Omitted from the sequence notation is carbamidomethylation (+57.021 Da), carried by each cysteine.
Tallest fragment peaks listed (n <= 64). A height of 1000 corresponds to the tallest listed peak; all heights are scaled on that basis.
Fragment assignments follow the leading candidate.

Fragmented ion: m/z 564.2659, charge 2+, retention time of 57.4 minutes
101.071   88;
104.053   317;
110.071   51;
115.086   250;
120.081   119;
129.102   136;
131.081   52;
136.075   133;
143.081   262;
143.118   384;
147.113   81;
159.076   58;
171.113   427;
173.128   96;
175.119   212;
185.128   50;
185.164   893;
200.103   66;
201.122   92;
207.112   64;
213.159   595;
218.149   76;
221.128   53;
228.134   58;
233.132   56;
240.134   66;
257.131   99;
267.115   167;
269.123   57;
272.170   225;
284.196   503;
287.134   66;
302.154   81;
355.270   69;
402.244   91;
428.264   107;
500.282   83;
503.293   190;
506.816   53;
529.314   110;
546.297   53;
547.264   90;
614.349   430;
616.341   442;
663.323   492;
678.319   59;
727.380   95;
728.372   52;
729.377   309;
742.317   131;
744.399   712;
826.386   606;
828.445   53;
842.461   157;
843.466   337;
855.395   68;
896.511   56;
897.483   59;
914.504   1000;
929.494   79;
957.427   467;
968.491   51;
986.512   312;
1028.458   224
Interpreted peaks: y1 +R (175.119), y4 +GGI (402.244), y5 +T (503.293), y6 +C (663.323), y7 +Y (826.386), y8 +M (957.427), y9 +A (1028.458), b2 +VA (171.113), b3 +M (302.154), a2 (143.118), int GGI (228.134), imm(M) (104.053), imm(Y) (136.075)
Best hit: VAMYCTGGIR
Posterior probability: 90%
Next best: none
PTMs: only the fixed ones; Elemental formula: C47H78N14O14S2; Precursor mass error: -8.1 ppm; Bonds covered: 7 of 9
Probable co-eluting peptide: AAGSLDPEAVAK/2 at m/z 564.80, with b2 (143.081), y1 (147.113), b3 (200.103), y2 (218.149), b4 (287.134), y6 (614.349), y7 (729.377), y8 (842.461), y9 (929.494), y10 (986.512)

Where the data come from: Cleavage enzyme: trypsin. Acquisition details: instrument Orbitrap Exploris 480, fragmentation HCD.